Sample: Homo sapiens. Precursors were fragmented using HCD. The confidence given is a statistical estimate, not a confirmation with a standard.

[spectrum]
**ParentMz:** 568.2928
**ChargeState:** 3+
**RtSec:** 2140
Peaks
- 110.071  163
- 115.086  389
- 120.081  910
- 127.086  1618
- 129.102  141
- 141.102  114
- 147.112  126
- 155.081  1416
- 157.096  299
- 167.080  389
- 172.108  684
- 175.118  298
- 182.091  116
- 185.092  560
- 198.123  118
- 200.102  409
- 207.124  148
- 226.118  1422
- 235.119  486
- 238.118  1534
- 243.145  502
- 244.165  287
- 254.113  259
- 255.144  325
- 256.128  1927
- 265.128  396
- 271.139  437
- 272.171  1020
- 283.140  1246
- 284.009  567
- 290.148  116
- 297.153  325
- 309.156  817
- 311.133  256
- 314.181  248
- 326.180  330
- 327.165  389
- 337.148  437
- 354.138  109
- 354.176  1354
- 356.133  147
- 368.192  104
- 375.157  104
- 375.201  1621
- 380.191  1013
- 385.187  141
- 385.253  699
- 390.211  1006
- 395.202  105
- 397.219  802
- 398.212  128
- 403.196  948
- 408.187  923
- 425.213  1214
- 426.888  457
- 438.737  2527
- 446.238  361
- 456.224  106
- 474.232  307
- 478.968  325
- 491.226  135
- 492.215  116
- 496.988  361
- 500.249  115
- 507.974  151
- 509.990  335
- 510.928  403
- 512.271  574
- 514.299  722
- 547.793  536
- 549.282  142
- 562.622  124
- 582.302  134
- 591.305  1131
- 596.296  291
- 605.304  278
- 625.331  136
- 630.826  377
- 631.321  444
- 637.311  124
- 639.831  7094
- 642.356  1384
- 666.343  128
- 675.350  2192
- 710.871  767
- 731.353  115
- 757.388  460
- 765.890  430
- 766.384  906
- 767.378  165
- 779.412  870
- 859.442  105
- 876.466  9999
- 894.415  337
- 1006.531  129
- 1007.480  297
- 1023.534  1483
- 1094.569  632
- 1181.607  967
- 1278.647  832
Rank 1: GPQAAPSAFPHQELPR [very strong, 99%]
PTMs: none
Molecular formula: C76H115N23O22
Mass error: -1.3 ppm
Matched intensity: 83%
Cleavages seen: 15 of 15
From protein: Lck-interacting transmembrane adapter 1 (LIME1, Q9H400)
Position in protein: 112-127
Order not shown by the fragments: none
Peaks accounted for:
y1	175.118
y2	272.171
y3	385.253
y4	514.299
y5	642.356
y6	779.412
y6^2	390.211
y7	876.466
y7^2	438.737
y8	1023.534
y8^2	512.271
y9	1094.569
y9^2	547.793
y10	1181.607
y10^2	591.305
y11	1278.647
y11^2	639.831
y12^2	675.350
y13^2	710.871
y15^3	549.282
b2	155.081
b3	283.140
b4	354.176
b5	425.213
y5-17	625.331
y7-17	859.442
y10-18^2	582.302
y11-18^2	630.826
y11-17^2	631.321
y12-18^2	666.343
y14-18^2	765.890
y14-17^2	766.384
b3-18	265.128
b4-17	337.148
b5-17	408.187
a2	127.086
a3	255.144
a4	326.180
a5	397.219
parent-17^3	562.622
int(PS-28)	157.096
int(PS-18)	167.080
int(QA-28)	172.108
int(PS)	185.092
int(PQ-28)	198.123
int(QA)	200.102
int(PH-28)	207.124
int(PQ)	226.118
int(PH)	235.119
int(APS-18)	238.118
int(APS)	256.128
int(QAA)	271.139
int(PQA)	297.153
int(AAPS)	327.165
int(PQAA)	368.192
int(PSAF)	403.196
int(PHQE)	492.215
int(PSAFP)	500.249
int(PHQEL)	605.304
int(PSAFPH)	637.311
immonium H	110.071
immonium F	120.081